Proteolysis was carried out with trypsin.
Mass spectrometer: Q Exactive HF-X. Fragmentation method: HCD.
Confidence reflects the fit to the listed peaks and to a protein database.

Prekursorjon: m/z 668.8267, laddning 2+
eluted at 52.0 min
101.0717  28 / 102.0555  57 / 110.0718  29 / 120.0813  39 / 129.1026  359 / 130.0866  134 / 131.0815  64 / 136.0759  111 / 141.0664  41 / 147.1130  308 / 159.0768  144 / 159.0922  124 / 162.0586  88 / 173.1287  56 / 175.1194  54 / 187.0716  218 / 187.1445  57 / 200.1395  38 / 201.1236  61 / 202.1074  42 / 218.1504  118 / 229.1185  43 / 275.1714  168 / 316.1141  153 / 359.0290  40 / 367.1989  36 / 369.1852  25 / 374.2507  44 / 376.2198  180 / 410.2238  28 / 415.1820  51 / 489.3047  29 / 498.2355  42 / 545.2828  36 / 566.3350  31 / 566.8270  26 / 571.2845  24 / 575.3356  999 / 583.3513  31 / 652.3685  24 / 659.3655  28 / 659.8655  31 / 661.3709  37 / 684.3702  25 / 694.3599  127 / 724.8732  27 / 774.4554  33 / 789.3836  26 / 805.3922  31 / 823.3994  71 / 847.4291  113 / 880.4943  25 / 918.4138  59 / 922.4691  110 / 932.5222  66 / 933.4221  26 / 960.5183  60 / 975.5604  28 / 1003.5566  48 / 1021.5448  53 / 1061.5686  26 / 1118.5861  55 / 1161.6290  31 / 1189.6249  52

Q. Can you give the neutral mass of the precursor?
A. 1335.639 Da; that is (m/z − 1.00728) times 2.

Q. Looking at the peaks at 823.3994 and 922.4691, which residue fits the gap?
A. The gap comes to 99.0697. The residue that fits is valine (V), residue mass 99.0684.

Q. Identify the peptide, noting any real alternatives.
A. GEEVVEPVMGYK
Assignment confidence: confident, 99%

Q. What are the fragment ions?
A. y1-H2O 129.1026, y1 147.1130, b2 187.0716, b3 316.1141, a2 159.0768, y1-NH3 130.0866, y6 694.3599, immonium Y 136.0759, y8 922.4691, y7 823.3994, immonium E 102.0555, y9 1021.5448, b4 415.1820, y4 498.2355, y3 367.1989, y7-H2O 805.3922
Apparently also in the isolation window: ADIRDLYITGAK (2+, m/z 668.37): y2 218.1504, y3 275.1714, y4 376.2198, y5 489.3047, b5 571.2845, y6 652.3685, b6 684.3702, b7 847.4291, b8 960.5183, b9 1061.5686, b10 1118.5861, b11 1189.6249